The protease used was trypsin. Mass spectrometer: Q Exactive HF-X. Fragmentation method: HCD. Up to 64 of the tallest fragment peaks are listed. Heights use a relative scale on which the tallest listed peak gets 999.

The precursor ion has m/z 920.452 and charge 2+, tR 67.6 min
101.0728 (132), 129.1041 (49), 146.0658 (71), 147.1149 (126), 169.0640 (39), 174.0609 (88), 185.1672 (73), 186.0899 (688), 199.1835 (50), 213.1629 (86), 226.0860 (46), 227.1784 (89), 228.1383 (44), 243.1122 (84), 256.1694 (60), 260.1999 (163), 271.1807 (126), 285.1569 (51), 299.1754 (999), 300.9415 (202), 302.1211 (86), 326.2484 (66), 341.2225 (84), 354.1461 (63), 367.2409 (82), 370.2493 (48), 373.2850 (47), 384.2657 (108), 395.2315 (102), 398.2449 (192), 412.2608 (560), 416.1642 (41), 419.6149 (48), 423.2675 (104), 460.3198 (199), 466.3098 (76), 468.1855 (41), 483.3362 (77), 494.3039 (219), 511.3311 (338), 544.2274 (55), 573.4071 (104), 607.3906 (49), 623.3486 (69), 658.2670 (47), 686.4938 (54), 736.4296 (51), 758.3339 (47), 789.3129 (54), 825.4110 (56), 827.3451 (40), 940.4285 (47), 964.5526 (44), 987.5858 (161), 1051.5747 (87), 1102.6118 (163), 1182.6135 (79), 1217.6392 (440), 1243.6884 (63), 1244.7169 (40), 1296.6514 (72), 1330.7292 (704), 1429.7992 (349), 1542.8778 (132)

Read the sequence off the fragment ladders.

With a charge of 2+, the precursor at m/z 920.452 amounts to 1838.889 Da as a neutral molecule.

The y-ion series, read from the C-terminus, with a start of 19.018 (water plus a proton):
y1 147.1149: +128.0971 = K
y2 260.1999: +113.0850 = L/I
y3 423.2675: +163.0676 = Y
y4 494.3039: +71.0364 = A
y5 623.3486: +129.0447 = E
y6 736.4296: +113.0810 = L/I
y8 964.5526: +228.1230 = a gap consistent with D + L/I, or E + V
y9 1051.5747: +87.0221 = S
y10 1182.6135: +131.0388 = M
y11 1296.6514: +114.0379 = N
Delta (MH+ - last y): 543.25 = a gap, not read here

b ions, from the N-terminus, starting at a proton (1.007):
b1 174.0609: +173.0536 = M with the terminal +42.01
b2 302.1211: +128.0602 = Q
b3 416.1642: +114.0431 = N
b4 544.2274: +128.0632 = Q
b5 658.2670: +114.0396 = N
b6 789.3129: +131.0459 = M

Reading, N- to C-terminus: [Acetyl]-MQNQNMS<gap 228.1230>LEAYLK (unresolved stretches are given as masses). I and L are not distinguished.

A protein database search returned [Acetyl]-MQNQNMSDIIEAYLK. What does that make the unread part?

Gap 228.1230 -> DI (228.111)
Its calculated mass is 1838.854 Da, and the precursor gives 1838.889.

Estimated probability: 0.99
Peak identities:
y1 +K 147.1149
y2 +L 260.1999
y3 +Y 423.2675
y4 +A 494.3039
y5 +E 623.3486
y6 +I 736.4296
y8 +DI 964.5526
y9 +S 1051.5747
y10 +M 1182.6135
y11 +N 1296.6514
b1 +[Acetyl]-M 174.0609
b2 +Q 302.1211
b3 +N 416.1642
b4 +Q 544.2274
b5 +N 658.2670
b6 +M 789.3129
y1-H2O 129.1041
y14-NH3(2+) 825.4110
a1 146.0658
Imm-Q 101.0728